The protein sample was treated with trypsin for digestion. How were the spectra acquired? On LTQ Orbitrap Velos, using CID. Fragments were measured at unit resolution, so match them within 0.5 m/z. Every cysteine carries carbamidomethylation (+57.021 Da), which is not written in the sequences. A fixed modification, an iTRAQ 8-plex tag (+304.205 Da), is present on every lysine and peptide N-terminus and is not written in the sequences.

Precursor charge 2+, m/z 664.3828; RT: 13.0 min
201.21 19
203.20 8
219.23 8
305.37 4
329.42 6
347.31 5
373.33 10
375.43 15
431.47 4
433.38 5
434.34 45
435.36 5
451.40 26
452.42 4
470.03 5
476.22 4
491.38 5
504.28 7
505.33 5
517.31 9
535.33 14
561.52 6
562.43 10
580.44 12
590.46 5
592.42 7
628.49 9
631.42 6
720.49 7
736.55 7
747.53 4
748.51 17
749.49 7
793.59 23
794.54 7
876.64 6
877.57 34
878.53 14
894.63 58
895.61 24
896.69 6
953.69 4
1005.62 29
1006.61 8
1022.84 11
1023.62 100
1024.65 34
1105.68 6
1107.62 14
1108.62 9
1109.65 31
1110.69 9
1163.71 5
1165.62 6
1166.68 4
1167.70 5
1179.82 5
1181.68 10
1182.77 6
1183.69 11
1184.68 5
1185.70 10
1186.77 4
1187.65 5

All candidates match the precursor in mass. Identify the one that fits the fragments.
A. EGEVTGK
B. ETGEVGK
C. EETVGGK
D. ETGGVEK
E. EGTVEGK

D, peptide ETGGVEK. The b and y ion matches total 5 for A, 8 for B, 4 for C, 10 for D and 7 for E.

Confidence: very high
Peak assignments: 433.38 [y1-H2O], 434.34 [b1], 435.36 [b1 M+1], 451.40 [y1], 452.42 [y1 M+1], 517.31 [b2-H2O], 535.33 [b2], 562.43 [y2-H2O], 580.44 [y2], 592.42 [b3], 631.42 [b4-H2O], 720.49 [a5], 736.55 [y4], 748.51 [b5], 749.49 [b5 M+1], 793.59 [y5], 794.54 [y5 M+1], 876.64 [y6-H2O], 877.57 [b6], 878.53 [b6 M+1], 894.63 [y6], 895.61 [y6 M+1]